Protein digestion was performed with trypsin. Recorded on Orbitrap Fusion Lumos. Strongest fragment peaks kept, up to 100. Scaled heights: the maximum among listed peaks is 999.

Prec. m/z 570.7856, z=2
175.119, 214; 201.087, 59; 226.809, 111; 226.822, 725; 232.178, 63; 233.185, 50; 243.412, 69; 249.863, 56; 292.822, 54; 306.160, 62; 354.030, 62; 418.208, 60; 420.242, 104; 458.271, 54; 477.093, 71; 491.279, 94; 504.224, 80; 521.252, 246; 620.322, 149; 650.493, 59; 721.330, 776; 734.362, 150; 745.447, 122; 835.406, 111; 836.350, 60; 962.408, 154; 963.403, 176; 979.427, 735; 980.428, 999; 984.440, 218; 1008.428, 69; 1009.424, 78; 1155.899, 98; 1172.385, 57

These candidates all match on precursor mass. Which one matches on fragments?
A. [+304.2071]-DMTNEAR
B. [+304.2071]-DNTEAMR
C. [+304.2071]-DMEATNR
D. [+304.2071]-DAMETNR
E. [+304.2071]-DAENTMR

The answer is E. Totals of matched b and y ions: 3 for A, 5 for B, 3 for C, 4 for D and 9 for E.

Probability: 99%
Peak labels: {"175.12": "y1+", "306.16": "y2+", "521.25": "y4+", "721.33": "y6+", "420.24": "b1+", "491.28": "b2+", "620.32": "b3+", "734.36": "b4+", "835.41": "b5+", "504.22": "y4-NH3+"}